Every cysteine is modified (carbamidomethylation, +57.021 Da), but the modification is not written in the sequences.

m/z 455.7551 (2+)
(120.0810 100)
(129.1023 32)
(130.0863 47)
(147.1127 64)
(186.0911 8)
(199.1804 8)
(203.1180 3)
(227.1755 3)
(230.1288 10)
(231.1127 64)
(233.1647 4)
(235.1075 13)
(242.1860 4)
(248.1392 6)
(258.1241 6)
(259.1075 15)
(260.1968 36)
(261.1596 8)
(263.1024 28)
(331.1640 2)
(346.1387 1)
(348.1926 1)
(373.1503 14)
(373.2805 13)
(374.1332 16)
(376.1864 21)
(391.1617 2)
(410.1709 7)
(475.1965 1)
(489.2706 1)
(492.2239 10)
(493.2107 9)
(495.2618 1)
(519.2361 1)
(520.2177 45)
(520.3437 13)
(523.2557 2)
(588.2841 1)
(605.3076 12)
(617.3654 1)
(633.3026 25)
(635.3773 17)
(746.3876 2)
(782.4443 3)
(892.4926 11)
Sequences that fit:
1) QFDFLIK: 0.99
Theoretical neutral mass: 909.4960 Da; Cleavages seen: 6 of 6; Order not fixed by the main ion series: none
Peak identities: 120.0810 F immonium, 129.1023 y1-H2O, 130.0863 y1-NH3, 147.1127 y1, 199.1804 int. LI-CO, 227.1755 int. LI, 233.1647 int. FL-CO, 235.1075 int. FD-CO, 242.1860 y2-H2O, 248.1392 a2, 258.1241 b2-H2O, 259.1075 b2-NH3, 260.1968 y2, 261.1596 int. FL, 263.1024 int. FD, 373.1503 b3-H2O, 373.2805 y3, 374.1332 b3-NH3, 376.1864 int. DFL, 391.1617 b3, 410.1709 int. FDF, 489.2706 int. DFLI, 520.2177 b4-H2O, 520.3437 y4, 523.2557 int. FDFL, 617.3654 y5-H2O, 633.3026 b5-H2O, 635.3773 y5, 746.3876 b6-H2O, 782.4443 y6

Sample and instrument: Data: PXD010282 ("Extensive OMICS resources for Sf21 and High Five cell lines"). The study's record names Spodoptera frugiperda and Trichoplusia ni. The digestion used trypsin. Charge deconvolution was applied to those fragments whose charge was readable.